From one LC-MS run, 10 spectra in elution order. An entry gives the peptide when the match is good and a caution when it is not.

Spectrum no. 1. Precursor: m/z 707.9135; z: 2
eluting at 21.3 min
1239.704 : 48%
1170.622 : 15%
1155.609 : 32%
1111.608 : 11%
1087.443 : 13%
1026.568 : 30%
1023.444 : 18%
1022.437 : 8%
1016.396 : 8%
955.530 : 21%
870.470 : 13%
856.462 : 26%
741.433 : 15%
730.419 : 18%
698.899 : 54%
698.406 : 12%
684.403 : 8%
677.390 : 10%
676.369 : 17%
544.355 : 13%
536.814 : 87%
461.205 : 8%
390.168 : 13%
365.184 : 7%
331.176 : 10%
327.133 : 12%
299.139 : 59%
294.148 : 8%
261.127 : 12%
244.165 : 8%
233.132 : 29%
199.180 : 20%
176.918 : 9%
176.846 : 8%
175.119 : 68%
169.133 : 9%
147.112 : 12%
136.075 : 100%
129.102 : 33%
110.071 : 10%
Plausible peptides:
- IIDSVRGELQKR as its M+1 isotope: confident, 99%
Annotated peaks: 175.119 is y1 | 544.355 is y4 | 730.419 is y6 | 536.814 is y9++ | 684.403 is b6 | 870.470 is b8 | 1111.608 is b10 | 1239.704 is b11 | 1170.622 is y10-NH3 | 199.180 is a2 | 698.406 is prec-H2O++ | 698.899 is prec-NH3++

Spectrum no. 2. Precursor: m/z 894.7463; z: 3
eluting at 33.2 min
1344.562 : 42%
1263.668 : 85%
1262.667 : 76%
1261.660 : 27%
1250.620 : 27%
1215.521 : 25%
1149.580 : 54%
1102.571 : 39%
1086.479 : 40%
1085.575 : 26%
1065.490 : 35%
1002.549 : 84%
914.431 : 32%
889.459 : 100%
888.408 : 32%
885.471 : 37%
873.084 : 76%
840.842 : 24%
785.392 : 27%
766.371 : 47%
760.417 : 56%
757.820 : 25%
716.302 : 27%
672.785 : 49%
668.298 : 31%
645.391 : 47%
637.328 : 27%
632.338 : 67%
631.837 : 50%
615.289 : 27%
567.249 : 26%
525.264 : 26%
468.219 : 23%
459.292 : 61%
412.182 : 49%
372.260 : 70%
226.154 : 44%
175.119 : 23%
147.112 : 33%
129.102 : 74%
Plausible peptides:
- SKDHFGLEGDEESTM(ox)LEDSVSPKK as its M+1 isotope: confident, 99%
Annotated peaks: 147.112 is y1 | 372.260 is y3 | 459.292 is y4 | 645.391 is y6 | 760.417 is y7 | 889.459 is y8 | 1002.549 is y9 | 1149.580 is y10 | 1250.620 is y11 | 468.219 is b4 | 615.289 is b5 | 785.392 is b7 | 914.431 is b8 | 1086.479 is b10 | 1215.521 is b11 | 1344.562 is b12 | 672.785 is b12++ | 716.302 is b13++ | 129.102 is y1-H2O | 1085.575 is y10-CH4SO | 757.820 is b14-H2O++ | 888.408 is prec-H2O+++ | 226.154 is PK internal

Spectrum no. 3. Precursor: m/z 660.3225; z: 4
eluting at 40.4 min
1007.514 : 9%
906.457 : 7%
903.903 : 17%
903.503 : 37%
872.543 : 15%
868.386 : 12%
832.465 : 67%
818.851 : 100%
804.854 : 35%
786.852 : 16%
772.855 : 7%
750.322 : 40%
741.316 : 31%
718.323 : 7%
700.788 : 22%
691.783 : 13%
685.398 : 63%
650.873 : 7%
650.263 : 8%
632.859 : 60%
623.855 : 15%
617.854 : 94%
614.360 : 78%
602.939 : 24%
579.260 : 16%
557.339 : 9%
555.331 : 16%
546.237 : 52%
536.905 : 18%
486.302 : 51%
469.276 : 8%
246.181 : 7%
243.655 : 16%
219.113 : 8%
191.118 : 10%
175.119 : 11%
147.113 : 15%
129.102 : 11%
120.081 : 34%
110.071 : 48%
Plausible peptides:
- C(pyrocam)TYRPAM(ox)EGPHTVHVAFAGAPITR: doubtful, 30%
- none of these: leaning, 70%
Annotated peaks: 175.119 is y1 | 486.302 is y4 | 243.655 is y4++ | 557.339 is y5 | 614.360 is y6 | 685.398 is y7 | 832.465 is y8 | 903.503 is y9 | 650.263 is b11++ | 700.788 is b12++ | 750.322 is b13++ | 818.851 is b14++ | 546.237 is b14+++ | 868.386 is b15++ | 579.260 is b15+++ | 903.903 is b16++ | 602.939 is b16+++ | 718.323 is b20+++ | 469.276 is y4-NH3 | 691.783 is b12-H2O++ | 741.316 is b13-H2O++ | 191.118 is AF-CO internal | 219.113 is AF internal | 110.071 is imm. H | 120.081 is imm. F

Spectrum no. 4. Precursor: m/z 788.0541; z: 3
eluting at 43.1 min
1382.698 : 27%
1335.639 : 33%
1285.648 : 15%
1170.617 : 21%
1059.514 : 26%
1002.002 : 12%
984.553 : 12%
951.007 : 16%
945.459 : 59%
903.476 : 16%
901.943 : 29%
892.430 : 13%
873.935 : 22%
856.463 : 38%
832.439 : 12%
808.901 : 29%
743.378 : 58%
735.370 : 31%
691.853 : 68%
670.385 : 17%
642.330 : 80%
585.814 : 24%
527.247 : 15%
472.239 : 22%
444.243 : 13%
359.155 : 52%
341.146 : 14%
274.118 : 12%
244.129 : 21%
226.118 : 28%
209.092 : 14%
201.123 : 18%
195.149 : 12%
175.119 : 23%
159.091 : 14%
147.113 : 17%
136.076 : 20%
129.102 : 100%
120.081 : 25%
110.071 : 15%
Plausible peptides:
- DKDISWFSPN(deam)GEKLTPNQQR as its M+1 isotope: fairly confident, 90%
Annotated peaks: 175.119 is y1 | 642.330 is y5 | 743.378 is y6 | 856.463 is y7 | 984.553 is y8 | 1170.617 is y10 | 585.814 is y10++ | 1285.648 is y11 | 1382.698 is y12 | 691.853 is y12++ | 735.370 is y13++ | 808.901 is y14++ | 901.943 is y15++ | 945.459 is y16++ | 1002.002 is y17++ | 1059.514 is y18++ | 244.129 is b2 | 359.155 is b3 | 472.239 is b4 | 226.118 is b2-H2O | 341.146 is b3-H2O | 444.243 is a4 | 201.123 is IS internal | 274.118 is SW internal | 527.247 is PN(deam)GEK internal | 120.081 is imm. F | 159.091 is imm. W

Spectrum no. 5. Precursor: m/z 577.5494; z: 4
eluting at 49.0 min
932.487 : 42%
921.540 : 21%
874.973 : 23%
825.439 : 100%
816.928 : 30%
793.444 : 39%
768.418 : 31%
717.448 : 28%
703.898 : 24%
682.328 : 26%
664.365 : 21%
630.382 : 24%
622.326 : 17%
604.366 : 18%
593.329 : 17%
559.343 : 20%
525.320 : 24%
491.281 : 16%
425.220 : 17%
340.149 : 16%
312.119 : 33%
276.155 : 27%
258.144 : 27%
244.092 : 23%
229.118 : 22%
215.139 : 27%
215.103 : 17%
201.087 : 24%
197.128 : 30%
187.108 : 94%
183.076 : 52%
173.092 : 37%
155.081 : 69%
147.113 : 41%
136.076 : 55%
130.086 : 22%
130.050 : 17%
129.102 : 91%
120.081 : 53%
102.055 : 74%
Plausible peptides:
- EAELDVNEELDKKYAGLLEK as its M+1 isotope: confident, 99%
Annotated peaks: 147.113 is y1 | 276.155 is y2 | 559.343 is y5 | 630.382 is y6 | 793.444 is y7 | 921.540 is y8 | 525.320 is y9++ | 703.898 is y12++ | 768.418 is y13++ | 825.439 is y14++ | 874.973 is y15++ | 932.487 is y16++ | 201.087 is b2 | 129.102 is y1-H2O | 130.086 is y1-NH3 | 258.144 is y2-H2O | 816.928 is y14-NH3++ | 183.076 is b2-H2O | 312.119 is b3-H2O | 102.055 is a1 | 173.092 is a2 | 187.108 is DV-CO internal | 215.103 is DV internal | 229.118 is LD internal | 244.092 is NE internal | 136.076 is imm. Y

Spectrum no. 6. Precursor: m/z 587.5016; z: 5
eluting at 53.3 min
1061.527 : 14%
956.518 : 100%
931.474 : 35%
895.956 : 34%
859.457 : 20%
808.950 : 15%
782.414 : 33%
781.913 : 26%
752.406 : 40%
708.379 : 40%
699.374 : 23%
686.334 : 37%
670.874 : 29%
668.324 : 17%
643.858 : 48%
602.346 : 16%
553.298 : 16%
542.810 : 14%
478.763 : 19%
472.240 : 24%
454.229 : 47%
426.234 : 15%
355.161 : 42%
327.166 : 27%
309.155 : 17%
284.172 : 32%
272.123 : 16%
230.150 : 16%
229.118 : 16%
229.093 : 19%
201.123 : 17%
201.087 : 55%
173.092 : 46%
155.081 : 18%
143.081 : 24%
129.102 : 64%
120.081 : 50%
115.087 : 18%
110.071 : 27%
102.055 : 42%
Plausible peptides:
- EGSVVVDLAAEAGGNFETTKPGELYIHK as its M+2 isotope: fairly confident, 90%
Annotated peaks: 284.172 is y2 | 956.518 is y8 | 478.763 is y8++ | 542.810 is y9++ | 643.858 is y11++ | 708.379 is y12++ | 781.913 is y13++ | 895.956 is y16++ | 931.474 is y17++ | 472.240 is b5 | 686.334 is b7 | 129.102 is y1-H2O | 699.374 is y12-H2O++ | 355.161 is b4-H2O | 454.229 is b5-H2O | 553.298 is b6-H2O | 668.324 is b7-H2O | 102.055 is a1 | 115.087 is AA-CO internal | 143.081 is AA internal | 155.081 is PG internal | 173.092 is AE-CO internal | 201.087 is AE internal | 201.123 is DL-CO internal | 229.093 is GGN internal | 229.118 is DL internal | 230.150 is TK internal | 272.123 is AAE internal | 110.071 is imm. H | 120.081 is imm. F | 782.414 is y13++ M+1

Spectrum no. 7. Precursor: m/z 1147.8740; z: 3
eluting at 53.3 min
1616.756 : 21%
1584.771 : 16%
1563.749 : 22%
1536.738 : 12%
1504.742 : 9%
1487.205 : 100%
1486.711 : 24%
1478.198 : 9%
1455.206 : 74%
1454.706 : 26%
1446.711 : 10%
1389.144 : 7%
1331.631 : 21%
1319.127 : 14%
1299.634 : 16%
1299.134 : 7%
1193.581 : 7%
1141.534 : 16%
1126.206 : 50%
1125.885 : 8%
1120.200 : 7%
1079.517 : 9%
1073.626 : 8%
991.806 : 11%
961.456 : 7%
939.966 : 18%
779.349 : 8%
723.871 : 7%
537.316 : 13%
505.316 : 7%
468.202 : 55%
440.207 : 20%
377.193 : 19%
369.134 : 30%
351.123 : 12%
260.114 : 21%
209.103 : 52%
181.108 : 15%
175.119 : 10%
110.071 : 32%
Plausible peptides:
- HAC(cam)VPVDFEEVHVSSN(deam)ADEEDIRNAIM(ox)AIR as its M+1 isotope: fairly confident, 90%
Annotated peaks: 175.119 is y1 | 1073.626 is y9 | 537.316 is y9++ | 723.871 is y12++ | 961.456 is y17++ | 1079.517 is y19++ | 1193.581 is y21++ | 1331.631 is y23++ | 1389.144 is y24++ | 1487.205 is y26++ | 1536.738 is y27++ | 1616.756 is y28++ | 209.103 is b2 | 369.134 is b3 | 468.202 is b4 | 779.349 is b7 | 505.316 is y9-CH4SO++ | 1299.634 is y23-CH4SO++ | 1455.206 is y26-CH4SO++ | 1478.198 is y26-H2O++ | 1504.742 is y27-CH4SO++ | 351.123 is b3-H2O | 181.108 is a2 | 440.207 is a4 | 1126.206 is prec-CH4SO+++ | 1141.534 is prec-H2O+++ | 110.071 is imm. H

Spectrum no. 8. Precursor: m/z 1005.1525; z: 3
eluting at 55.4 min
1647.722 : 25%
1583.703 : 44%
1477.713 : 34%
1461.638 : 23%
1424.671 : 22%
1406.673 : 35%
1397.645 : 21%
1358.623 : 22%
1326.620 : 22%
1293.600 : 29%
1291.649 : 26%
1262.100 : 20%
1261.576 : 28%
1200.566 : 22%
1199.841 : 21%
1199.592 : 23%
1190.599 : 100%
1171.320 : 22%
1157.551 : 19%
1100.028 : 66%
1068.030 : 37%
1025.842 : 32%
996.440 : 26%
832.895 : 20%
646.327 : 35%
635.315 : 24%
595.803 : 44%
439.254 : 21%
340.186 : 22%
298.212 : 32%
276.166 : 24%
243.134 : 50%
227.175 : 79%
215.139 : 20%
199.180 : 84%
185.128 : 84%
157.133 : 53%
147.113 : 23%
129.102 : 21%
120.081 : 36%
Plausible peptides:
- ALLEGESNPEIVIWAEHVENM(ox)PSEFR as its M+1 isotope: fairly confident, 85%
- none of these: doubtful, 15%
Annotated peaks: 635.315 is y5 | 1461.638 is y12 | 1647.722 is y13 | 1100.028 is y18++ | 1200.566 is y20++ | 1293.600 is y22++ | 185.128 is b2 | 298.212 is b3 | 1397.645 is y12-CH4SO | 1068.030 is y18-CH4SO++ | 157.133 is a2 | 340.186 is PEI internal | 439.254 is PEIV internal | 120.081 is imm. F

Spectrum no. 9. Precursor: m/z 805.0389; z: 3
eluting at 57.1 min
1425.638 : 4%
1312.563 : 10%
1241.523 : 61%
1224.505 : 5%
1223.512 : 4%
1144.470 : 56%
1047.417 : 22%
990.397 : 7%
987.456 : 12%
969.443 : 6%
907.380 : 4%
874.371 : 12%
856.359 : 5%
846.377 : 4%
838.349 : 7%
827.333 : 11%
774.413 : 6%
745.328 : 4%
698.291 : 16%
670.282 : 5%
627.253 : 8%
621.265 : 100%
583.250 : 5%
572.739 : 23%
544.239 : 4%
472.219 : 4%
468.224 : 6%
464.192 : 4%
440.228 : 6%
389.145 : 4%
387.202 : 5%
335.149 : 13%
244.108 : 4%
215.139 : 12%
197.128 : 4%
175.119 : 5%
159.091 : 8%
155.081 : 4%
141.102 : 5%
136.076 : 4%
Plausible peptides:
- EIGWDSWIIAPPGYEAYEC(cam)R as its M+1 isotope: confident, 99%
Annotated peaks: 175.119 is y1 | 335.149 is y2 | 464.192 is y3 | 627.253 is y4 | 698.291 is y5 | 827.333 is y6 | 990.397 is y7 | 1047.417 is y8 | 1144.470 is y9 | 572.739 is y9++ | 1241.523 is y10 | 621.265 is y10++ | 1312.563 is y11 | 1425.638 is y12 | 874.371 is b7 | 987.456 is b8 | 1223.512 is y10-H2O | 1224.505 is y10-NH3 | 468.224 is b4-H2O | 583.250 is b5-H2O | 670.282 is b6-H2O | 856.359 is b7-H2O | 969.443 is b8-H2O | 215.139 is a2 | 846.377 is a7 | 155.081 is PG internal | 244.108 is GW internal | 387.202 is SWI internal | 389.145 is WDS internal | 472.219 is IGWD internal | 544.239 is PPGYE internal | 136.076 is imm. Y | 159.091 is imm. W

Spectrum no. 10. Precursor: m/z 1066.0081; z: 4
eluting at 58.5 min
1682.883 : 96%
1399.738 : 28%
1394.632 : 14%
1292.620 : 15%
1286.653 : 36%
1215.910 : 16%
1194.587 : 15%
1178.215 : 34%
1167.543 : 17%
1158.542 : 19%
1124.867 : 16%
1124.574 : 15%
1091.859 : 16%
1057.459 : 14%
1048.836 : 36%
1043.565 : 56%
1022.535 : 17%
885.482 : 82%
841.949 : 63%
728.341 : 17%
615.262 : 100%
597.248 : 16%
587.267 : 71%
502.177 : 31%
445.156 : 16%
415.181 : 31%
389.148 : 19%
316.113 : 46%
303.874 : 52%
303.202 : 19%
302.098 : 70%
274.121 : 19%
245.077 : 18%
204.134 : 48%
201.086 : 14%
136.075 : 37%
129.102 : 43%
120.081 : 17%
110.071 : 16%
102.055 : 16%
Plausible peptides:
- AEDEGIIC(cam)VEGM(ox)AGGAVHIDYNC(cam)VPSVIYTHPEVAWVGK as its M+2 isotope: fairly confident, 85%
- none of these: doubtful, 15%
Annotated peaks: 204.134 is y2 | 303.202 is y3 | 885.482 is y8 | 1022.535 is y9 | 1286.653 is y11 | 1399.738 is y12 | 1682.883 is y15 | 841.949 is y15++ | 1292.620 is y22++ | 201.086 is b2 | 316.113 is b3 | 445.156 is b4 | 502.177 is b5 | 615.262 is b6 | 728.341 is b7 | 129.102 is y1-H2O | 597.248 is b6-H2O | 587.267 is a6 | 245.077 is ED internal | 274.121 is IC(cam) internal | 302.098 is DEG internal | 389.148 is C(cam)VE internal | 415.181 is DEGI internal | 102.055 is imm. E | 110.071 is imm. H | 136.075 is imm. Y

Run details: Origin (species): Homo sapiens. Recorded for this sample: material: right atrium biopsy; clinical group: mitral valve regurgitation; fraction: 3. Digest: trypsin. Peptides were fragmented with HCD and the spectra were recorded on Q Exactive.